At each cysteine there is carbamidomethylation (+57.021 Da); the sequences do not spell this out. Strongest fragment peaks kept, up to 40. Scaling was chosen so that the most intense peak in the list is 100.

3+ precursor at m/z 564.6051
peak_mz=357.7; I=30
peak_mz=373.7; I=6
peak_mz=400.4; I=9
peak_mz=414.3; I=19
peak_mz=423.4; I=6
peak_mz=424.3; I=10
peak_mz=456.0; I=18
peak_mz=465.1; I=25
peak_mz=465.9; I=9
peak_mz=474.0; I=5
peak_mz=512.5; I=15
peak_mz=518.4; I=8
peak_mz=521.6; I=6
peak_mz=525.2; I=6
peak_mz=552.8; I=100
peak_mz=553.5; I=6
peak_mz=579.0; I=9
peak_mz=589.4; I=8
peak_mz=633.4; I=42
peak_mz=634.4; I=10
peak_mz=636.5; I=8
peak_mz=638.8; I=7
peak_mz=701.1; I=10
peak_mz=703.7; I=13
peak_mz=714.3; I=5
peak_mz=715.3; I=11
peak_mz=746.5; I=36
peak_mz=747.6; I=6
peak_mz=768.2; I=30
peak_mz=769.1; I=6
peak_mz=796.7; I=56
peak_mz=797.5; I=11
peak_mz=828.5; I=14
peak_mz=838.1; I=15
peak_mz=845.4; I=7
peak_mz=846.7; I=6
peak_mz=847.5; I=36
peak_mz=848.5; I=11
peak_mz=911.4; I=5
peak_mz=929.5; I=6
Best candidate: QYTHSDITLDDFTK[Label:13C(6)15N(2)]
Probability: 85%
Mods: a heavy SILAC label on K14
Elemental formula: C68[13C]6H110N16[15N]2O27
Calculated mass: 1690.7930 Da
Explained intensity: 44%
Bonds covered: 5 of 13
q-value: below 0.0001
Protein: Uncharacterized hydrolase SAV2581 (SAV2581, Q99R57)
Location: 204-217
Peaks accounted for:
- 633.4: y5
- 746.5: y6
- 847.5: y7
- 465.1: b8-H2O++
- 414.3: b7-H2O++
- 848.5: y7 13C
- 715.3: b6-NH3
- 701.1: y12++
- 424.3: y7++
- 634.4: y5 13C
- 579.0: b10-H2O++
- 518.4: y4
- 636.5: b11-H2O++
- 589.4: a5
- 845.4: b7
- 929.5: b8-NH3
- 747.6: y6 13C
- 373.7: y6++
- 423.4: b7++
- 714.3: b6-H2O
- 474.0: b8++

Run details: This one is from Staphylococcus aureus subsp. aureus str. Newman. Protease: trypsin. Expect fragment mass errors of up to 0.5 m/z.